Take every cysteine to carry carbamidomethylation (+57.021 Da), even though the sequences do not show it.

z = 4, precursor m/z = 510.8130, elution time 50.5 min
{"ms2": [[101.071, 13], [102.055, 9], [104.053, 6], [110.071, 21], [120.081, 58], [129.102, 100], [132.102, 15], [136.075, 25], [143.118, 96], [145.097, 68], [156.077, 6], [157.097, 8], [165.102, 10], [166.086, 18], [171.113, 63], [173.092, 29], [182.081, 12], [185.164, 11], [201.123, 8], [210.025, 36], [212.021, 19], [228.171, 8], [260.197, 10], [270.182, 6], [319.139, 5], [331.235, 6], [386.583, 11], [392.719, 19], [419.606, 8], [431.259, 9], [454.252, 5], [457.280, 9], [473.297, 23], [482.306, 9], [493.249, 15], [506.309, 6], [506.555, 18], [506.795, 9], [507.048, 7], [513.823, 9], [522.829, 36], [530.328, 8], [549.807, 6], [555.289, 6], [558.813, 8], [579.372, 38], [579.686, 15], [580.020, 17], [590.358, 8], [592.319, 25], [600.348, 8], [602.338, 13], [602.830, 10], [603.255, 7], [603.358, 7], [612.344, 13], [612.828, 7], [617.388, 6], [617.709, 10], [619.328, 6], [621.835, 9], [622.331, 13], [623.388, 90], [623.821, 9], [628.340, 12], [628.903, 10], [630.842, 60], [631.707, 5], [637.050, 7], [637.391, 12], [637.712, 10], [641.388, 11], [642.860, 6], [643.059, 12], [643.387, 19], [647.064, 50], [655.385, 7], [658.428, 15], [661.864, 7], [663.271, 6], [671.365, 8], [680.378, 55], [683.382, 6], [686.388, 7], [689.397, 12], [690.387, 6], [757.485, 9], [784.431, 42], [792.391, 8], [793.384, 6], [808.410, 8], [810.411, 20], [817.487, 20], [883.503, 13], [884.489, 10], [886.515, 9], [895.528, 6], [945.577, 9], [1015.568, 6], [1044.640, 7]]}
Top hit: TAVRLNEVIVKKSRDAKL [very high]
PTMs: none
Formula: C89H162N28O26
Calculated monoisotopic mass: 2039.2215 Da
Error: +0.7 ppm
Intensity explained: 34%
Backbone bonds with an ion: 13 of 17
Protein: Solute carrier family 12 member 5 (SLC12A5, Q9H2X9)
Residues: 1075-1092
Species: Homo sapiens
Precursor neutral mass: 2039.223 Da
Specificity: one end was not made by the enzyme
Residues the ladder does not order: R4-N6, S13-D15
Explained peaks:
imm(E)	102.055
y1	132.102
a2	145.097
b2	173.092
y2	260.197
y3	331.235
y10+++	386.583
b7++	392.719
y11+++	419.606
y8++	473.297
precursor-H2O++++	506.309
precursor-NH3++++	506.555
y9-H2O++	513.823
y9++	522.829
y10++	579.372
y15+++	590.358
y16+++	623.388
y11++	628.903
b17+++	637.050
y17+++	647.064
b6	655.385
y6	689.397
b7	784.431
y7	817.487
b8	883.503
y8	945.577
y9	1044.640

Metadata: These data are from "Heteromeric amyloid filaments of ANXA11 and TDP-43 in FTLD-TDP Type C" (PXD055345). Material from Homo sapiens was analysed. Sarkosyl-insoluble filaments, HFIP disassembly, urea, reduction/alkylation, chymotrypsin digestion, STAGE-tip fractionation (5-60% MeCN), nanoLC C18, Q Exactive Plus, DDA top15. Sample details: material: prefrontal cortex, sarkosyl-insoluble filament extract; clinical group: FTLD-TDP type C; extract: sarkosyl-insoluble, chymotrypsin digest; fraction: 4. Digest: chymotrypsin. Fragmentation was carried out by HCD, with Q Exactive Plus as the instrument.